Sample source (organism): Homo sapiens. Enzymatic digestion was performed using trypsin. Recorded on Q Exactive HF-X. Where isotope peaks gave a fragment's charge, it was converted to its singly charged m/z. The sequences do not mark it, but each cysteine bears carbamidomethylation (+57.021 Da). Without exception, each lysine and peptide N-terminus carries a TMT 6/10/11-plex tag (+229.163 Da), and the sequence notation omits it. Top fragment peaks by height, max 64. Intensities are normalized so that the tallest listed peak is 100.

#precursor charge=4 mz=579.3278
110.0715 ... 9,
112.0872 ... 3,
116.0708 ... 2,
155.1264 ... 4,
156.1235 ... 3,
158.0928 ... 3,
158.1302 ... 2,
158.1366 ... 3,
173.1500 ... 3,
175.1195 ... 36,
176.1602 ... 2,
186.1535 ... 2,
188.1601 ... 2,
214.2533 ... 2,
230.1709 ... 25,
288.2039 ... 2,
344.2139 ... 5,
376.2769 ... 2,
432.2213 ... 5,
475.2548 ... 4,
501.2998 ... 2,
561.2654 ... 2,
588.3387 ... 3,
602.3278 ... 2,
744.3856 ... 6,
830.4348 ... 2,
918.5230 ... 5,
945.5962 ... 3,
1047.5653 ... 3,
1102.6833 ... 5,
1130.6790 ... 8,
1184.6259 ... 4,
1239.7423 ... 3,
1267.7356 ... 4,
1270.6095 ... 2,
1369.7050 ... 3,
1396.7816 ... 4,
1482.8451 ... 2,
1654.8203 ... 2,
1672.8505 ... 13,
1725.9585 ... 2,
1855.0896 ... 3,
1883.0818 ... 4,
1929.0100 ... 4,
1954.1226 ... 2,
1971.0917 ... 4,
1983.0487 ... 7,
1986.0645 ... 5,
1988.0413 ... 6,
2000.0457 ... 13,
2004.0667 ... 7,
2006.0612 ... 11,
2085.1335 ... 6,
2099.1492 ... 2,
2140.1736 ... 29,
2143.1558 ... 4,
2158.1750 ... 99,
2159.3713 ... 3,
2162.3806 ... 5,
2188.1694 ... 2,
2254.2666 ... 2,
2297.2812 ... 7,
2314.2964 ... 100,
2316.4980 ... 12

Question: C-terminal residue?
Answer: R, that is, arginine.

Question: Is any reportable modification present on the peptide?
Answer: No, none.

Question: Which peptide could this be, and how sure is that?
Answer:
1. NMLKGQHEKEAADR (confidence 99%)

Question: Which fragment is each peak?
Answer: 175.1195 y1 | 432.2213 y4 | 561.2654 y5 | 918.5230 y6 | 1047.5653 y7 | 1184.6259 y8 | 1369.7050 y10 | 1971.0917 y13 | 344.2139 b1 | 475.2548 b2 | 588.3387 b3 | 945.5962 b4 | 1130.6790 b6 | 1267.7356 b7 | 1396.7816 b8 | 1883.0818 b10 | 1954.1226 b11 | 2140.1736 b13 | 158.0928 y1-NH3 | 1102.6833 a6 | 1239.7423 a7 | 1855.0896 a10 | 2314.2964 precursor | 110.0715 Imm-H | 112.0872 Imm-R-NH3 | 230.1709 whole tag

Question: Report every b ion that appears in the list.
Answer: b1, b2, b3, b4, b6, b7, b8, b10, b11 and b13.

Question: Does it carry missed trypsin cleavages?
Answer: Yes: after K4 and K9 (2 in all).